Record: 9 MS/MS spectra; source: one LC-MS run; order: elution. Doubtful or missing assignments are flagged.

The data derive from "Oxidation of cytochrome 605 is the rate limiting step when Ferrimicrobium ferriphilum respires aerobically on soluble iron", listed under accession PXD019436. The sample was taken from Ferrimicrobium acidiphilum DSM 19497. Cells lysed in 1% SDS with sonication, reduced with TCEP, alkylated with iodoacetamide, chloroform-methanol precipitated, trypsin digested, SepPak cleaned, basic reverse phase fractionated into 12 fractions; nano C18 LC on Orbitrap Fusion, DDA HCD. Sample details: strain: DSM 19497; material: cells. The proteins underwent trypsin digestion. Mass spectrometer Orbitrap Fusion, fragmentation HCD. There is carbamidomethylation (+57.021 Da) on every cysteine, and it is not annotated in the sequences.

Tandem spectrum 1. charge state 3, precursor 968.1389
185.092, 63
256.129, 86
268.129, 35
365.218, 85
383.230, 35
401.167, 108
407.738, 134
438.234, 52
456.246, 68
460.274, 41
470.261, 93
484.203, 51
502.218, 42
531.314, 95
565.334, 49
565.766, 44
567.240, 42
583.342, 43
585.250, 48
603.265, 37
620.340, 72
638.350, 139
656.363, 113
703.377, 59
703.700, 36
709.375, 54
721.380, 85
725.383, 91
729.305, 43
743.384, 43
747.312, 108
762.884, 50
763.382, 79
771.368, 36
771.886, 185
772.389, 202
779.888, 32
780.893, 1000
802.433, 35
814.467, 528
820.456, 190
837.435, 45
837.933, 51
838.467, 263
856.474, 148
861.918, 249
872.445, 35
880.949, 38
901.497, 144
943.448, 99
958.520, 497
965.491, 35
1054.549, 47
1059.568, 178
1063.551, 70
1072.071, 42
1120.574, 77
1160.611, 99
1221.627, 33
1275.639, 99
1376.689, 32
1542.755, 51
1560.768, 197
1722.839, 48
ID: no confident match

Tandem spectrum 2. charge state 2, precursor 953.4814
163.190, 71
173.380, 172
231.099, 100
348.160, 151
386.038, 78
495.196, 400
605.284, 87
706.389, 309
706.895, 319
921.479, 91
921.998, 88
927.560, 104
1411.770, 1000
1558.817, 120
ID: SM[Oxidation]LM[Oxidation]PPIEVLLEETGSK
Confidence in the match: 0.60
Competing matches: none of these, 0.40
Fragment ions: 1411.770 [y13] | 706.389 [y13++] | 1558.817 [y14] | 348.160 [b3] | 495.196 [b4] | 921.479 [p-CH4SO++] | 231.099 [internal-ET] | 706.895 [y13++ isotope]

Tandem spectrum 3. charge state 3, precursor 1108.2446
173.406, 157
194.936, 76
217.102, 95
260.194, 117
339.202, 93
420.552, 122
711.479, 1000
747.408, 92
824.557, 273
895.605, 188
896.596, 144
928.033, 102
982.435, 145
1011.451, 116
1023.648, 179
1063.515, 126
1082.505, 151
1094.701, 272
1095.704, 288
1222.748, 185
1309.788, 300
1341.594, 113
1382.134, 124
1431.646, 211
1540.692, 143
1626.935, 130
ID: AMTTFSSQQVLM[Oxidation]QAGVGM[Oxidation]LSQAQALPQLILK
Confidence in the match: 0.85
Competing matches: AM[Oxidation]TTFSSQQVLMQAGVGM[Oxidation]LSQAQALPQLILK, 0.05
Order taken from the database: A1-Q9, V10-M12, Q13-A14, G15-V16, G17-L19, P26-I29, L30-K31
Fragment ions (first sequence): 260.194 [y2] | 711.479 [y6] | 824.557 [y7] | 895.605 [y8] | 1023.648 [y9] | 1094.701 [y10] | 1222.748 [y11] | 1309.788 [y12] | 1626.935 [y15] | 982.435 [b9] | 1341.594 [b12] | 1540.692 [b14] | 339.202 [internal-LPQ] | 1095.704 [y10 isotope]

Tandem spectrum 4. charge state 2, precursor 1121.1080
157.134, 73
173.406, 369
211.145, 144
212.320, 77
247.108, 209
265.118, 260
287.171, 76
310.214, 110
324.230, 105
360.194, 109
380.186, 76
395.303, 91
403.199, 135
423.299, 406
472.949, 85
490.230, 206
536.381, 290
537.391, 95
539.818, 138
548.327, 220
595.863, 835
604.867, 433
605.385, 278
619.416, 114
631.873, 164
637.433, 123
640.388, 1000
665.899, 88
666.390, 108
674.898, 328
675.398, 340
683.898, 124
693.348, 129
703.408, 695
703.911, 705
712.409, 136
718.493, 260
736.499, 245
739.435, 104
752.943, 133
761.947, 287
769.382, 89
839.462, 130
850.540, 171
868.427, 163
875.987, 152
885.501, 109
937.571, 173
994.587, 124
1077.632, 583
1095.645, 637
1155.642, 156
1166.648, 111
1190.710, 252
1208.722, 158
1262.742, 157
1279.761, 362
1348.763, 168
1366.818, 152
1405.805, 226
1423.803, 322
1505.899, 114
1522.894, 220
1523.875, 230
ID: no reliable match

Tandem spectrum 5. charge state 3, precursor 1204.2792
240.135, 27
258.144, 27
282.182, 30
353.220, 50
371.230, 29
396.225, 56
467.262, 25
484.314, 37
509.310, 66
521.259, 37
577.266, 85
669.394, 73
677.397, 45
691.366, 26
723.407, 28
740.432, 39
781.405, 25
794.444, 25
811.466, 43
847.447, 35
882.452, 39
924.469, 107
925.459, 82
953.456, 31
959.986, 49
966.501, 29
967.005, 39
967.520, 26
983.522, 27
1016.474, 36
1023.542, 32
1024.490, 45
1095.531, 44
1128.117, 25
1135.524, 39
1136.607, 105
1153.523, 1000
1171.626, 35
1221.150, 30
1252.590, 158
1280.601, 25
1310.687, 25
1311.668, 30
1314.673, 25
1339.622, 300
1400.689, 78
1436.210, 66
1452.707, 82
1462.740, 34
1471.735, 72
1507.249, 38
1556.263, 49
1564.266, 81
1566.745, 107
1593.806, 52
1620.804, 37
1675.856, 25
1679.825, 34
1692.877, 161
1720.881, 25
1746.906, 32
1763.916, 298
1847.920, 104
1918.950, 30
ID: none found

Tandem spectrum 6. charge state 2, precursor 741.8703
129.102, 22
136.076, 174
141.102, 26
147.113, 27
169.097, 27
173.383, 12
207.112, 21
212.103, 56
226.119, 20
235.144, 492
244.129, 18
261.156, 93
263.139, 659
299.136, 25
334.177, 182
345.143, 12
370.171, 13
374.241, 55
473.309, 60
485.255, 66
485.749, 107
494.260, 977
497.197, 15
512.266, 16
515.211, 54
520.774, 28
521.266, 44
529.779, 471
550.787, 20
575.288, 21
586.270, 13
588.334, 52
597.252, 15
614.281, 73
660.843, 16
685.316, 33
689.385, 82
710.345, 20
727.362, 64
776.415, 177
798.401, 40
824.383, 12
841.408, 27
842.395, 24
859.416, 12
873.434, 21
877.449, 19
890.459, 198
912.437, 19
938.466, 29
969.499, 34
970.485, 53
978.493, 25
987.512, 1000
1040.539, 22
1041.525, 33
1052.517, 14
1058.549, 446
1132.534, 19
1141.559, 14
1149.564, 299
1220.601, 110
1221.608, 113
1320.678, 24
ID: unknown

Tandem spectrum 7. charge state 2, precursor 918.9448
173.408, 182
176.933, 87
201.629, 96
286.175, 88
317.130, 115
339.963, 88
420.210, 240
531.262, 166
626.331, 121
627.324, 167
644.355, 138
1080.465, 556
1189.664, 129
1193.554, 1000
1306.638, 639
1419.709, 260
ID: no reliable match

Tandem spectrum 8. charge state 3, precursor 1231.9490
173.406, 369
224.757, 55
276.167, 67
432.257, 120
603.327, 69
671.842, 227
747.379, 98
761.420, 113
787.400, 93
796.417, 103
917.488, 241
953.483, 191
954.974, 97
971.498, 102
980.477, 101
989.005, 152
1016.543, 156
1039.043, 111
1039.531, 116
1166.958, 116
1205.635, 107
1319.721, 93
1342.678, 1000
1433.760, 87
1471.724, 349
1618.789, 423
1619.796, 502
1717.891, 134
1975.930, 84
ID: RLFNMVETTILDGTQWAVFEPNDVGLWEGVTR
Confidence in the match: 0.90
Competing matches: n/a
Order taken from the database: R1-V6, E7-I10, L11-D12, G13-T14, Q15-W16, P21-D23, G25-L26, W27-E28, G29-V30, T31-R32
Fragment ions: 276.167 [y2] | 432.257 [y4] | 747.379 [y6] | 917.488 [y8] | 1016.543 [y9] | 1342.678 [y12] | 671.842 [y12++] | 1471.724 [y13] | 1618.789 [y14] | 761.420 [b6] | 1205.635 [b10] | 603.327 [b10++] | 1433.760 [b12] | 796.417 [b14++] | 953.483 [b16++] | 989.005 [b17++] | 787.400 [b14-H2O++] | 980.477 [b17-NH3++] | 1619.796 [y14 isotope]

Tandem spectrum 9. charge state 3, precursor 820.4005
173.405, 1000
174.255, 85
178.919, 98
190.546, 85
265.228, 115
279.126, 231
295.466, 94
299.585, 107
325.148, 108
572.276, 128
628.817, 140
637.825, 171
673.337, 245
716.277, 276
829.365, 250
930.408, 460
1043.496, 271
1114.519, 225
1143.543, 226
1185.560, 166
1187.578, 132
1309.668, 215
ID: TGVEMEALTAASIAALTIYDMCK
Confidence in the match: 0.90
Competing matches: n/a
Order taken from the database: T1-I13, Y19-K23
Fragment ions: 716.277 [y5] | 829.365 [y6] | 930.408 [y7] | 1043.496 [y8] | 1114.519 [y9] | 1185.560 [y10] | 1143.543 [b12-H2O]